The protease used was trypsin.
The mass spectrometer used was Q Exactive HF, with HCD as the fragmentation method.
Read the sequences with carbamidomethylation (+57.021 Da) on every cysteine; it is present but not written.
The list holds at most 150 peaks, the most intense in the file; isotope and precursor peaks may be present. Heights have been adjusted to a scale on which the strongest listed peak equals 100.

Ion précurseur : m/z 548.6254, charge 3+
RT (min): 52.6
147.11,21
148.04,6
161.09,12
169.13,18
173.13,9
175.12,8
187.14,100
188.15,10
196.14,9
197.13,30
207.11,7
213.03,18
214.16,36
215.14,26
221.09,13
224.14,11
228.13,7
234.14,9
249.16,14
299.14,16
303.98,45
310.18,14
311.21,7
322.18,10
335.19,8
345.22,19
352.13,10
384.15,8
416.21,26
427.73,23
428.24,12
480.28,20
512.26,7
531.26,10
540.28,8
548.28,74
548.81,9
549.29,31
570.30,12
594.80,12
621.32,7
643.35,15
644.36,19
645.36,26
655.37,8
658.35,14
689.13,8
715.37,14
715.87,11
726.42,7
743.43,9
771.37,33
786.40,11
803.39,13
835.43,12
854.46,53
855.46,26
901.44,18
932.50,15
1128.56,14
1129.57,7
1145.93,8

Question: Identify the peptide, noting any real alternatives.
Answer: TITSLNLDSNHITSK
Certainty: confident
Other candidates: n/a

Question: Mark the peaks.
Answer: a2 = 187.14 | b2-H2O = 197.13 | internal TSLN = 416.21 | b2 = 215.14 | y1 = 147.11 | y8 = 901.44 | y10 = 1128.56 | y13²⁺ = 715.37 | y13²⁺ M+1 = 715.87 | y7 = 786.40 | a2 M+1 = 188.15 | y2 = 234.14 | b7 = 743.43 | y3 = 335.19 | y11²⁺ = 621.32 | y10 M+1 = 1129.57 | b7-NH3 = 726.42

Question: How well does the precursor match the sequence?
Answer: The mass error is +1.1 ppm, as the calculated m/z is 548.6248.